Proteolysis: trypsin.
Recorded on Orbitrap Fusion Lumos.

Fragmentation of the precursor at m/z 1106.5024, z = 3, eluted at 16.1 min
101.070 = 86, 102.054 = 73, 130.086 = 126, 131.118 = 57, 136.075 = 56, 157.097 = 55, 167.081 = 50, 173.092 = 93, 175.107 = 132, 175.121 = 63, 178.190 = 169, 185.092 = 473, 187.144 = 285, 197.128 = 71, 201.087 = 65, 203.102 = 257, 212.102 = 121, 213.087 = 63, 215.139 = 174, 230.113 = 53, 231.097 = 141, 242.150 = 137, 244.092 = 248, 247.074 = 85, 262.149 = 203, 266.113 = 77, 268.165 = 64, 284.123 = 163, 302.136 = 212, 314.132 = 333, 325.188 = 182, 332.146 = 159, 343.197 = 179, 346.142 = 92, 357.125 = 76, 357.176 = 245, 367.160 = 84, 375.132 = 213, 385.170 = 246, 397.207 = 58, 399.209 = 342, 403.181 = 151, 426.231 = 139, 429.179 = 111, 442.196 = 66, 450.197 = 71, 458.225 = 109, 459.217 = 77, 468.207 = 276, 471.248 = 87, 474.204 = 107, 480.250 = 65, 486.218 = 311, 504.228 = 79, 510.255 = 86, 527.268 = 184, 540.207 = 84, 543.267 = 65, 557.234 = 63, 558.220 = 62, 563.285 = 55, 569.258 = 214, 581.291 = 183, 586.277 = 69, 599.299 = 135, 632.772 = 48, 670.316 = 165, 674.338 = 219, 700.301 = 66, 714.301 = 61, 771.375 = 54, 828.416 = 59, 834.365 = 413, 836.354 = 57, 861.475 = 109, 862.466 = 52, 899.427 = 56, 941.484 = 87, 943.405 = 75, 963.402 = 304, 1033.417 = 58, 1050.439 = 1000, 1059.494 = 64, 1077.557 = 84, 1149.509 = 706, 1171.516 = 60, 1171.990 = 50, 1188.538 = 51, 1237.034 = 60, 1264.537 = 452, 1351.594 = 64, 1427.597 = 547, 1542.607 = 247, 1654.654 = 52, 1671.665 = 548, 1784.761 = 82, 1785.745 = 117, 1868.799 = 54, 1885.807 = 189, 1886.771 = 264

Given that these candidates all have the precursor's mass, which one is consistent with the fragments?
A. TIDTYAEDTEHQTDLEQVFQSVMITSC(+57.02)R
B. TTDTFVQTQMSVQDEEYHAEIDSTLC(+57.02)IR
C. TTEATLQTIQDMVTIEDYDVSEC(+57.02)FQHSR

Answer: C

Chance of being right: 99%
What each peak is:
mz,ion
101.070,imm Q
102.054,imm E
136.075,imm Y
173.092,int. AT
175.107,a2
175.121,y1
185.092,b2-H2O
187.144,int. TL-CO
197.128,int. TL-H2O
201.087,int. EA
203.102,b2
212.102,int. QT-H2O
213.087,int. TE-H2O
215.139,int. TL
230.113,int. QT
231.097,int. TE
242.150,int. LQ
244.092,int. QD
247.074,int. DM
262.149,y2
284.123,int. TEA-H2O
302.136,int. TEA
314.132,b3-H2O
325.188,int. TLQ-H2O
332.146,b3
343.197,int. TLQ
346.142,int. DMV
357.176,int. IQD
375.132,int. QDM
385.170,b4-H2O
399.209,y3
403.181,b4
458.225,int. TIQD
474.204,int. QDMV
486.218,b5-H2O
504.228,b5
527.268,y4
599.299,b6-H2O
632.772,y10^2
674.338,y5
714.301,y11^2
828.416,b8-H2O
834.365,y6
941.484,b9-H2O
943.405,y15^2
963.402,y7
1033.417,y8-NH3
1050.439,y8
1149.509,y9
1264.537,y10
1427.597,y11
1542.607,y12
1654.654,y13-NH3
1671.665,y13
1784.761,y14
1885.807,y15